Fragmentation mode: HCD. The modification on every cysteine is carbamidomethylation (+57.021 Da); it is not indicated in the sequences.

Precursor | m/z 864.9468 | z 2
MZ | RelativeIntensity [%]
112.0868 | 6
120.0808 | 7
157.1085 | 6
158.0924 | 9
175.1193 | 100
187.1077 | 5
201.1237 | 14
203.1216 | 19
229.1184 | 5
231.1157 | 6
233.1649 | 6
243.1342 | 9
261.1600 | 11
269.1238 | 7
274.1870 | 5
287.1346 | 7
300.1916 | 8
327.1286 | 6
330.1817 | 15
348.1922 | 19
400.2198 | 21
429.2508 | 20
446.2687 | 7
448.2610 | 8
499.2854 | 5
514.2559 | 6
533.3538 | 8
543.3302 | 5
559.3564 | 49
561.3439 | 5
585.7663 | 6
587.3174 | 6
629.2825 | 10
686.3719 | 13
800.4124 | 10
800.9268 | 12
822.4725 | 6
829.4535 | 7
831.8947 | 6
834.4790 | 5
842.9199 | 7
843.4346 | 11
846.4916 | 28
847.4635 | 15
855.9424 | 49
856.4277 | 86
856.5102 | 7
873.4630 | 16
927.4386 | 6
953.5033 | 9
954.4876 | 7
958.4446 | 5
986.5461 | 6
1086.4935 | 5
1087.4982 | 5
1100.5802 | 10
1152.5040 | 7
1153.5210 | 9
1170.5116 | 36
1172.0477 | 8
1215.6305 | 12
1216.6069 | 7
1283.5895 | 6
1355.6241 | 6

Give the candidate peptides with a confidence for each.
EVERDNLAQDLATVR
P(correct): 0.99

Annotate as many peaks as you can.
112.0868 immonium R-NH3
157.1085 y_1-H2O
158.0924 y_1-NH3
175.1193 y_1
201.1237 a_2
229.1184 b_2
274.1870 y_2
429.2508 y_4-NH3
446.2687 y_4
514.2559 b_4
559.3564 y_5
585.7663 b_10²⁺
629.2825 b_5
686.3719 y_12²⁺
800.4124 y_14²⁺
855.9424 p-H2O²⁺
856.4277 b_7
873.4630 y_8
927.4386 b_8
986.5461 y_9
1100.5802 y_10
1152.5040 b_10-H2O
1153.5210 b_10-NH3
1170.5116 b_10
1215.6305 y_11
1283.5895 b_11

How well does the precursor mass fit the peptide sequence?
m/z calculated: 864.9474. Resulting error: -0.7 ppm.